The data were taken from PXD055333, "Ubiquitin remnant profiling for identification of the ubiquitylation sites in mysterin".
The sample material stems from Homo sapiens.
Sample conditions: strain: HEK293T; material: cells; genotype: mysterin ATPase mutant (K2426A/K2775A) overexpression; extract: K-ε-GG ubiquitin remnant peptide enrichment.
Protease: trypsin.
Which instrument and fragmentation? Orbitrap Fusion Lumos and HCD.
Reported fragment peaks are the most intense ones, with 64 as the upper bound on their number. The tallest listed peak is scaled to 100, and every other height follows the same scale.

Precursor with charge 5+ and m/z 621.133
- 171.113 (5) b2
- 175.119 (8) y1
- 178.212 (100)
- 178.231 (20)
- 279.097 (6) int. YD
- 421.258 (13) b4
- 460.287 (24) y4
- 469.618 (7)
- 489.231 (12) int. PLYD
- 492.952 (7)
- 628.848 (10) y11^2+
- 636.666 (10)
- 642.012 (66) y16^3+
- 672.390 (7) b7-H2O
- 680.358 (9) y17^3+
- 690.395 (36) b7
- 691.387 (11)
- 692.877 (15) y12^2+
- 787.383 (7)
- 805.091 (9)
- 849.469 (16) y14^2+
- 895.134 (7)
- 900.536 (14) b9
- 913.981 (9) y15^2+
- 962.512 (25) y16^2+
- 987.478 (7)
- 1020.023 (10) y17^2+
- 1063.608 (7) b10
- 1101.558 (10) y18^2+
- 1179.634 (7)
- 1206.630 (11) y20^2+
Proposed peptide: AVLHPTAPLYDPEAK(gg)QLRPAC(cam)AQALTR
Chance of being right: 90%
Modifications: a diglycine remnant of ubiquitin on K15 and carbamidomethylation on C21
Chemical formula: C136H221N41O40S
Monoisotopic mass: 3100.6240 Da
Matched intensity: 62%
Bond coverage: 12 of 26
Precursor neutral mass: 3100.629 Da
Stretches of unproven order: A1-V2, L3-H4, P5-A7, P8-L9, A14-K15, L17-Q23, A24-T26